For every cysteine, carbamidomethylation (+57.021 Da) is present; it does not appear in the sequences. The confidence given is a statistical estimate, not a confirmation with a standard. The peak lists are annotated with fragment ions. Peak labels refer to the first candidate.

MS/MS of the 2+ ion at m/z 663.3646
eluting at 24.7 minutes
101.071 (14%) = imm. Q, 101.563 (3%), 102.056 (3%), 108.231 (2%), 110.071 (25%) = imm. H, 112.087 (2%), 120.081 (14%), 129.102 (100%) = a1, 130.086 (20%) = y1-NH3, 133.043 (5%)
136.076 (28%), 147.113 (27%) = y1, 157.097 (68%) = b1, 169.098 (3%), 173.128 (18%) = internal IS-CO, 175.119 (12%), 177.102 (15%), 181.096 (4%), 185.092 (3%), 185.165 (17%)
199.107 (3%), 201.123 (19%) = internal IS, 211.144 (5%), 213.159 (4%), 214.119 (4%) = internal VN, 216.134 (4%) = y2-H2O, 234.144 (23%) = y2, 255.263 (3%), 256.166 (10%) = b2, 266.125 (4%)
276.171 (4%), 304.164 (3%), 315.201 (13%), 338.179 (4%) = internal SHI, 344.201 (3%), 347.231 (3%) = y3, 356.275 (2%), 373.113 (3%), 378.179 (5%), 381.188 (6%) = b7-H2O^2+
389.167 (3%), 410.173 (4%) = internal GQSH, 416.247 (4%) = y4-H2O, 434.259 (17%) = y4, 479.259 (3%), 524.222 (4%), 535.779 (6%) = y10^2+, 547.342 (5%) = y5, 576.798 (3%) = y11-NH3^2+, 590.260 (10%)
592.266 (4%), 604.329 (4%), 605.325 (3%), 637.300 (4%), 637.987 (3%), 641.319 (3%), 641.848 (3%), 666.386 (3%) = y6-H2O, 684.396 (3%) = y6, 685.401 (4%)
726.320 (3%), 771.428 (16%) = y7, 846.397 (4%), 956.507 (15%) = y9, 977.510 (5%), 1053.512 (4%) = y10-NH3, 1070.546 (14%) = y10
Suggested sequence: (carb)-LVNGQSHISLSK
Estimated confidence: 0.99
Molecular formula: C56H96N18O19
Monoisotopic mass: 1324.7099 Da
Precursor error: +3.6 ppm
Cleavages seen: 10 of 11
Observed mass: 1324.715 Da
Order not shown by the fragments: G4-Q5

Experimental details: Species of origin: Homo sapiens. Experimental condition: material: lung tissue; clinical group: adjacent non-tumor lung; method: label-free LC-MS/MS, Q Exactive, basic reversed-phase fractionation; fraction: bRPLC fraction 08. Protease used: trypsin. Spectra were acquired by HCD fragmentation.